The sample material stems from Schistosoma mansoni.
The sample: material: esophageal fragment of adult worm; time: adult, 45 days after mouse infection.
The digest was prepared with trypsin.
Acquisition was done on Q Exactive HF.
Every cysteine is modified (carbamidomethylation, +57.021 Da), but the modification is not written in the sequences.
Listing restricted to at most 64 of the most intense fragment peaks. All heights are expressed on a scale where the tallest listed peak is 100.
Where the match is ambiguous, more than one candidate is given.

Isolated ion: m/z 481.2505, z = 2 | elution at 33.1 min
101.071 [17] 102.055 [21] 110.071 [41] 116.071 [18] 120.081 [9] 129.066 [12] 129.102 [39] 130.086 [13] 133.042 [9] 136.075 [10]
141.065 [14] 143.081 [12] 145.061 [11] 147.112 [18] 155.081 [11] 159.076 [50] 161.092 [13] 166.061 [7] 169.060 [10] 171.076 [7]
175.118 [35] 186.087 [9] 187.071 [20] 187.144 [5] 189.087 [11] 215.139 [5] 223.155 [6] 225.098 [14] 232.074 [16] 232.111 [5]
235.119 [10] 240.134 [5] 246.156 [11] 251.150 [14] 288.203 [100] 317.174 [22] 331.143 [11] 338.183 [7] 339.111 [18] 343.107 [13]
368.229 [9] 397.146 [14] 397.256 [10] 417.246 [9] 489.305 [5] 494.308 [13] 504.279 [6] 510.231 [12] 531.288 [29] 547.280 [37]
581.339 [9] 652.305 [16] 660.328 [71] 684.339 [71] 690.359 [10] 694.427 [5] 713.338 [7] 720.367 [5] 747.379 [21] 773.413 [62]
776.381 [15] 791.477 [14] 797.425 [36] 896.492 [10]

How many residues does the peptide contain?
Peptide length = 8 residues.

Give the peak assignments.
y(1) +R 175.118 | y(3) +LE 417.246 | y(4) +N 531.288 | y(5) +E 660.328 | y(6) +L 773.413 | b(2) +ST 189.087 | b(2)-H2O 171.076 | a(2) 161.092 | imm E 102.055

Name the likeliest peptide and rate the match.
STLENLER
Estimated confidence: firm
Probably co-isolated: SHLQGEPLSPHIK [z=3] - y(1) 147.112 | b(2) 225.098 | b(3) 338.183 | y(3) 397.256 | y(4) 494.308 | y(5) 581.339 | b(6) 652.305 | y(6) 694.427 | y(7) 791.477